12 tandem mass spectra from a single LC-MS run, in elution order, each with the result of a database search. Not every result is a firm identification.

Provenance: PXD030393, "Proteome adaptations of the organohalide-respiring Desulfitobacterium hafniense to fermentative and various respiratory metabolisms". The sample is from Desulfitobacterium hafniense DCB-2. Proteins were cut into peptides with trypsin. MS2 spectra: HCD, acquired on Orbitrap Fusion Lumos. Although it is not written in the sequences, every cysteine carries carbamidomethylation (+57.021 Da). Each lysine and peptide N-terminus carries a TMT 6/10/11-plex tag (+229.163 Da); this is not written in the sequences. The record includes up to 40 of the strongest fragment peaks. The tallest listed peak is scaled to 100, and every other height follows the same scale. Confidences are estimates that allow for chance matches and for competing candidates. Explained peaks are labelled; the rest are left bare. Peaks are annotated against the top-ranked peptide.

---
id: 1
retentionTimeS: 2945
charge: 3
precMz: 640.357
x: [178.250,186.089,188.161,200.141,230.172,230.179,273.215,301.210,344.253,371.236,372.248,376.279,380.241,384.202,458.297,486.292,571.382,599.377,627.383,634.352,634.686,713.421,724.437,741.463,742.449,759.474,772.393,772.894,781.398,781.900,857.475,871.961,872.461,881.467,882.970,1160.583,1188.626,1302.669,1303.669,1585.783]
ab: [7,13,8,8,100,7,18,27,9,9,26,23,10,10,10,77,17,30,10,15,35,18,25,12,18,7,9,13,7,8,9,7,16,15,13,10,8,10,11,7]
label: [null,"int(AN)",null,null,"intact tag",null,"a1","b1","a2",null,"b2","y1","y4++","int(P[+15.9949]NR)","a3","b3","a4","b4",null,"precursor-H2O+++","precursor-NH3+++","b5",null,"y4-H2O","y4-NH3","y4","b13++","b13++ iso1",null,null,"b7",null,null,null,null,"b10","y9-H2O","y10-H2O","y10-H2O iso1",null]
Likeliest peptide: AANINSGSSEP[+15.9949]NRK (0.70); alternatively other (0.30)

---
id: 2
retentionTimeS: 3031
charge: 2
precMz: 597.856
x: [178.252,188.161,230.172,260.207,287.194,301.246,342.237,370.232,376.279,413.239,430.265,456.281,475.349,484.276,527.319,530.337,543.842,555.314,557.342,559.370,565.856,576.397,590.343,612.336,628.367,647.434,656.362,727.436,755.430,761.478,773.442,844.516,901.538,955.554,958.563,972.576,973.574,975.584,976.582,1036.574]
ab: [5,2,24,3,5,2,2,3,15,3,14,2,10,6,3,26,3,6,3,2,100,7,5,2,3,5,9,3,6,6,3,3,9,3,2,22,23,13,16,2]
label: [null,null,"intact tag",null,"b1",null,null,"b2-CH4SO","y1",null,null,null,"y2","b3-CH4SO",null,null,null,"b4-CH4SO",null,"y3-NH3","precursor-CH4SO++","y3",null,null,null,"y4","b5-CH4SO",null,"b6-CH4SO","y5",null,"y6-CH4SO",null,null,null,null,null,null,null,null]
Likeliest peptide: GM[+15.9949]NATVK (0.90)

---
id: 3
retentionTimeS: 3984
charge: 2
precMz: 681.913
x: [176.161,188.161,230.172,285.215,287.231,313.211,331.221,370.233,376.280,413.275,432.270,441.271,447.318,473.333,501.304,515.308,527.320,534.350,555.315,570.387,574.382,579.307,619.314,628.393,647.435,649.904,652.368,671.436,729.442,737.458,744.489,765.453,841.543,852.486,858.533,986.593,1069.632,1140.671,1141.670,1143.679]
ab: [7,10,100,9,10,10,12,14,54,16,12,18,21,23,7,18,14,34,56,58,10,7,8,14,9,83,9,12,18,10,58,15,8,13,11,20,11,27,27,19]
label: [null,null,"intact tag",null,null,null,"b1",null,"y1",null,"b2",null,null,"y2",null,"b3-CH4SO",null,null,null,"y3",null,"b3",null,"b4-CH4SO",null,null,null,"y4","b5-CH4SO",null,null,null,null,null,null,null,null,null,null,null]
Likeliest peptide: TTM[+15.9949]ITPPK (0.99)

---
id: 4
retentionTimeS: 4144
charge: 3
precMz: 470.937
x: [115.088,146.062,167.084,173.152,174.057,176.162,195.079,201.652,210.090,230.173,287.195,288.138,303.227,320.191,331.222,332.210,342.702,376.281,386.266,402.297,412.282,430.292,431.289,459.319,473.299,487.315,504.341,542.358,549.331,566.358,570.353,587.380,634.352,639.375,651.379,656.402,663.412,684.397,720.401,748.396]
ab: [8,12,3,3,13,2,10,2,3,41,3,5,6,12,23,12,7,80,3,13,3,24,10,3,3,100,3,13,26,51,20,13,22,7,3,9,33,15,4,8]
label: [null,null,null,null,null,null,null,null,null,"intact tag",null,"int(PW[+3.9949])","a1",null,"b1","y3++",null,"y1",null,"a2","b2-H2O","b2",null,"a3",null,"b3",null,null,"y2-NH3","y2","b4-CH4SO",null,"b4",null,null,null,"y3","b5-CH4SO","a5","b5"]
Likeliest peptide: TVGM[+15.9949]NPW[+3.9949]K (0.90)

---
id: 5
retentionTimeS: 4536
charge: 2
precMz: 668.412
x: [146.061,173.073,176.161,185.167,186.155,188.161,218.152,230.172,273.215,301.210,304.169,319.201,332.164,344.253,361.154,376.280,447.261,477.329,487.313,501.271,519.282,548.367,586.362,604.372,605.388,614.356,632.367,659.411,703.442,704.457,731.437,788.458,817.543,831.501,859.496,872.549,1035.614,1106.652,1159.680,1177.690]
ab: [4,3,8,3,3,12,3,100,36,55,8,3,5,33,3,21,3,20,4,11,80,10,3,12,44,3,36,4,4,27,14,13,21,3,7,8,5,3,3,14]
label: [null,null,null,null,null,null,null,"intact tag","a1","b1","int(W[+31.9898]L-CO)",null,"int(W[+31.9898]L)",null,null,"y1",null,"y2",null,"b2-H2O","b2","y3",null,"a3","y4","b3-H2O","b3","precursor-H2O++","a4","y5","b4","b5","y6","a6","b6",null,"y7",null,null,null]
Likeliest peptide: AW[+31.9898]LVGATK (0.90)

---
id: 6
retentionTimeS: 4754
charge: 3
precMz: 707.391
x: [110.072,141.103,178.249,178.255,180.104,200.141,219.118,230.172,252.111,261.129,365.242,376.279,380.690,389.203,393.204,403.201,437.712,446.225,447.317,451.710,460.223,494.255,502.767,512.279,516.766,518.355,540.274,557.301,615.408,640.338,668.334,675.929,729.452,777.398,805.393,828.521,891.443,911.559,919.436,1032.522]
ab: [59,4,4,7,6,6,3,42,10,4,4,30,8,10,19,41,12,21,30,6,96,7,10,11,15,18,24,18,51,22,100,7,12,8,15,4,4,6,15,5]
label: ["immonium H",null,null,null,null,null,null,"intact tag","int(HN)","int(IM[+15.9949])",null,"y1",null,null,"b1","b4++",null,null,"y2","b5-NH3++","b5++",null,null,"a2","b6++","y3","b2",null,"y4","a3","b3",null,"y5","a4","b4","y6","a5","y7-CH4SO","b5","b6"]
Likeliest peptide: M[+31.9898]FQHNIIM[+15.9949]VNPAAK (0.90)

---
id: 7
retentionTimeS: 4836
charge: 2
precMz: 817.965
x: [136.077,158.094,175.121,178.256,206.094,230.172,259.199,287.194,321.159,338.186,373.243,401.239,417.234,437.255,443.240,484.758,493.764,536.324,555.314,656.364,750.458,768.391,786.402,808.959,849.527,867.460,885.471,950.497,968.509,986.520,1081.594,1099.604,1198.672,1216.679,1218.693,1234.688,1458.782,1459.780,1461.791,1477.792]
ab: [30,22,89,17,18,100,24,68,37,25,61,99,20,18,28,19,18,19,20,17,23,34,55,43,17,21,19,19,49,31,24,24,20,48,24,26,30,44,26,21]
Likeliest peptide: not identified

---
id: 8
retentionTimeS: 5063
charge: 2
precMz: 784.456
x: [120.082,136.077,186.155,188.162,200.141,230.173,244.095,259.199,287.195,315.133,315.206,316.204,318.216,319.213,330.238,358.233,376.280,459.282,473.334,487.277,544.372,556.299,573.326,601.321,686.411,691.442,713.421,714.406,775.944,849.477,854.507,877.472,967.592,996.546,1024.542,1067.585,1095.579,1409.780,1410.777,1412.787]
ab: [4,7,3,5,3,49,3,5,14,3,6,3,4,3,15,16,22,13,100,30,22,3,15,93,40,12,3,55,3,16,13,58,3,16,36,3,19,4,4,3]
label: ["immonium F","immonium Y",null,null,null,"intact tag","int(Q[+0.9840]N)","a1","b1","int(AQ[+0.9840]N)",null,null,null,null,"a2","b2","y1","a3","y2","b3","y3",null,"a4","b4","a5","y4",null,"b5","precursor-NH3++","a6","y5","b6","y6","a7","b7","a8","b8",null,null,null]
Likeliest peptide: GAQ[+0.9840]NIYFAPK (0.98)

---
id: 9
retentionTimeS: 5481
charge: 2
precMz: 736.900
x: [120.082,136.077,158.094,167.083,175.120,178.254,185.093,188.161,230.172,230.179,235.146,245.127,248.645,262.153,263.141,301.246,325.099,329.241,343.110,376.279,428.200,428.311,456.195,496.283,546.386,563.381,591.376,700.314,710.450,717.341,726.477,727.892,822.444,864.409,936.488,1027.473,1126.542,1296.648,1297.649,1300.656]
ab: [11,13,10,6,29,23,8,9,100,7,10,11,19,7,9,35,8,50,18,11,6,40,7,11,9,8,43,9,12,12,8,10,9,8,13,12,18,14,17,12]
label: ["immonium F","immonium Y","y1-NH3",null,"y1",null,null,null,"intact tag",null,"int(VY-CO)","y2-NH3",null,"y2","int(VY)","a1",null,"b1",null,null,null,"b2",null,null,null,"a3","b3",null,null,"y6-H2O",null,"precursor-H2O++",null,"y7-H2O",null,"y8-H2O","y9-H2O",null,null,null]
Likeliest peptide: VVYFP[+15.9949]SCISR (0.65); alternatively other (0.35)

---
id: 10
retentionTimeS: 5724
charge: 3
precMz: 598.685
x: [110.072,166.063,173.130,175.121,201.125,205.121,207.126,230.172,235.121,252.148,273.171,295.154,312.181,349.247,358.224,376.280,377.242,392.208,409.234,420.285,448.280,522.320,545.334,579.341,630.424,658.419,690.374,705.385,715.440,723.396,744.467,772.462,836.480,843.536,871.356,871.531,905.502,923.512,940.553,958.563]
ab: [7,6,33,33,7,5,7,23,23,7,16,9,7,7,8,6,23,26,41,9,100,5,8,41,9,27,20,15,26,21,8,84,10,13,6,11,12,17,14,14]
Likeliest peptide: unknown

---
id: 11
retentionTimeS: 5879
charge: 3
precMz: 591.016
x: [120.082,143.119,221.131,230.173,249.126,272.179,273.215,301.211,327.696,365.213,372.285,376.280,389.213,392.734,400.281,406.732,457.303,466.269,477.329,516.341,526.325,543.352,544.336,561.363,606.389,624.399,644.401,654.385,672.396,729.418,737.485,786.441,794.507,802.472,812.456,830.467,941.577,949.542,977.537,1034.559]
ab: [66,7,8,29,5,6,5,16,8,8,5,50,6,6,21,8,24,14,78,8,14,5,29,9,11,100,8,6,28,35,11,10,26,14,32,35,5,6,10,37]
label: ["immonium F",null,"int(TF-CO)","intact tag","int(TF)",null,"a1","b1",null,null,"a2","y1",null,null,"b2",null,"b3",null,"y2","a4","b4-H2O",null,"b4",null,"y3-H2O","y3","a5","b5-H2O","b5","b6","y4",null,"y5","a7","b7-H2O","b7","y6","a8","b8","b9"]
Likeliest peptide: AVGSQGTFGIFTK (0.99)

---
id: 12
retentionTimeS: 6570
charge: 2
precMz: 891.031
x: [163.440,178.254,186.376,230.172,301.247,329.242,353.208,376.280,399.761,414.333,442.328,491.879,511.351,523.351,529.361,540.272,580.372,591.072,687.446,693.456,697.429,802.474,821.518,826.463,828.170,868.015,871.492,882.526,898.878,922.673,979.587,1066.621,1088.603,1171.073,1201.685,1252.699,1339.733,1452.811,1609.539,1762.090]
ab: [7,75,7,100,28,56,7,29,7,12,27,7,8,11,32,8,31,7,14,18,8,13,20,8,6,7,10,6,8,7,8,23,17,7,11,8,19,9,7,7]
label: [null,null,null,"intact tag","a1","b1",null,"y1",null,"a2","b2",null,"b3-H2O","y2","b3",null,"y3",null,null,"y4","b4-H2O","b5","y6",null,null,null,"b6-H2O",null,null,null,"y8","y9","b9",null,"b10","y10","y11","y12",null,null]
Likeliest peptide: VISWSSAGALGFK (0.99)